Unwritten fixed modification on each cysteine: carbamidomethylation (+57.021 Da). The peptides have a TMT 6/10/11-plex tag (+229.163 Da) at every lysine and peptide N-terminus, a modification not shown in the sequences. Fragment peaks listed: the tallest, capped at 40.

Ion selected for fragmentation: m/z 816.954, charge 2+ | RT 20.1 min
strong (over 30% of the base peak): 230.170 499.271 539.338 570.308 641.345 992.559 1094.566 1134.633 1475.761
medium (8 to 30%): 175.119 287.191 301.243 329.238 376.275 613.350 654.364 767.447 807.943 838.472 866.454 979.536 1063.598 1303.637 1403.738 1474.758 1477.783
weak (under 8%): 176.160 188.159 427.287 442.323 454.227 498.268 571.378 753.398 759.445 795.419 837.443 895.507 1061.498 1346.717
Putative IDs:
* GPDAAPGALDYK: 0.99
Calculated monoisotopic mass: 1631.8925 Da | Share of listed intensity explained: 77% | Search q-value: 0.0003 | Protein: Alpha-actinin-4 (ACTN4, Q90734) | Organism: Gallus gallus
Peak identities: 230.170 = tag ion, 287.191 = b1, 376.275 = y1, 454.227 = int. PGALD, 499.271 = b3, 539.338 = y2, 570.308 = b4, 613.350 = a5, 641.345 = b5, 654.364 = y3, 767.447 = y4, 795.419 = b7, 807.943 = p-H2O++, 866.454 = b8, 895.507 = y6, 979.536 = b9, 992.559 = y7, 1063.598 = y8, 1094.566 = b10, 1134.633 = y9, 1346.717 = y11

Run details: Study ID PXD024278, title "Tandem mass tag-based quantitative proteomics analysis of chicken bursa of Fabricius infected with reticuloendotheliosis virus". The origin of the sample is Gallus gallus. The sample: strain: specific-pathogen-free chicken; material: bursa of Fabricius; fraction: 8. The sample was digested using trypsin. Instrument: Q Exactive Plus, HCD.